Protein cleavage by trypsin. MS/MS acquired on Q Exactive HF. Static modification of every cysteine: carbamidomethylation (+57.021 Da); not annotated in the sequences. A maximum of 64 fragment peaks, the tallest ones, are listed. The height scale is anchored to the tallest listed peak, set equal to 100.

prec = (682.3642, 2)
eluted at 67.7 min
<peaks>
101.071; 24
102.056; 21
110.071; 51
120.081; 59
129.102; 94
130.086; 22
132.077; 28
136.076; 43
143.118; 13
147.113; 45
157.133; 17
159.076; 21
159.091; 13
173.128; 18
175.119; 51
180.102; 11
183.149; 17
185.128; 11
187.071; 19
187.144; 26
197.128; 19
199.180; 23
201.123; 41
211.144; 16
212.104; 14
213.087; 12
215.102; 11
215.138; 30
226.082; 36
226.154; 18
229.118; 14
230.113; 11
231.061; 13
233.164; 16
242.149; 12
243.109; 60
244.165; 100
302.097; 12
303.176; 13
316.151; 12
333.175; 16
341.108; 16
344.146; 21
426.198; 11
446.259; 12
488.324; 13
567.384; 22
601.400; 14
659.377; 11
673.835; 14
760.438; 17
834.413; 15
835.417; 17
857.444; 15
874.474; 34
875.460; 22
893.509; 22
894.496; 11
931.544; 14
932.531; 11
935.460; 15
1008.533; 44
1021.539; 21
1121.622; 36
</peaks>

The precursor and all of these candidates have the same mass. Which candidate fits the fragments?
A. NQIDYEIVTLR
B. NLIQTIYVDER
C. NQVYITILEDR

A
Matched ions (b and y): 7 for A, 1 for B and 3 for C.

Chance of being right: 99%
Fragment ions: y(1) (175.119) | y(4) (488.324) | y(5) (601.400) | y(7) (893.509) | y(8) (1008.533) | y(9) (1121.622) | b(2) (243.109) | b(2)-NH3 (226.082) | imm(Q) (101.071) | imm(E) (102.056) | imm(Y) (136.076)